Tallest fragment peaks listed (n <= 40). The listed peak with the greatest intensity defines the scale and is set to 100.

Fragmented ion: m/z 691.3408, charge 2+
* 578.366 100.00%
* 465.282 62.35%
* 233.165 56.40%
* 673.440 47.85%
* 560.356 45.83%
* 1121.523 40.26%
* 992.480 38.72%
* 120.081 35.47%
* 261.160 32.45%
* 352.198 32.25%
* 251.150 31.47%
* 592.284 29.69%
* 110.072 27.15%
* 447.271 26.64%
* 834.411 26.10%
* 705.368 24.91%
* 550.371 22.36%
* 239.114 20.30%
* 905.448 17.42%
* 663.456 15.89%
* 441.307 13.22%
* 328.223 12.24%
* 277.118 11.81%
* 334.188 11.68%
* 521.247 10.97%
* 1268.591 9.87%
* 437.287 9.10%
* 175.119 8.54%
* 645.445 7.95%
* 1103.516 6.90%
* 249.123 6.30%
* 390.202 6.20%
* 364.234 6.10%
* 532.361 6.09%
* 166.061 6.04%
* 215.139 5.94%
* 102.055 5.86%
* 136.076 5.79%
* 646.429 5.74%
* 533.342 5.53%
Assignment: IFESAELAQW[Dioxidation]R [90%]
Chemical formula: C62H92N16O20 | Calculated monoisotopic mass: 1380.6674 Da | Backbone bonds with an ion: 9 of 10 | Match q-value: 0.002 | Residues the ladder does not order: Q9-W10
Interpreted peaks:
y1	175.119
y3	521.247
y4	592.284
y5	705.368
y6	834.411
y7	905.448
y8	992.480
y9	1121.523
y10	1268.591
b2	261.160
b3	390.202
y9-H2O	1103.516
a2	233.165
imm. E	102.055
imm. F	120.081

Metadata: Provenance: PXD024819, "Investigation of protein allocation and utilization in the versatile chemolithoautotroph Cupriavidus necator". Biological source: Cupriavidus necator H16. The proteins were cleaved with trypsin. Peptides were fragmented with HCD and the spectra were recorded on Q Exactive HF.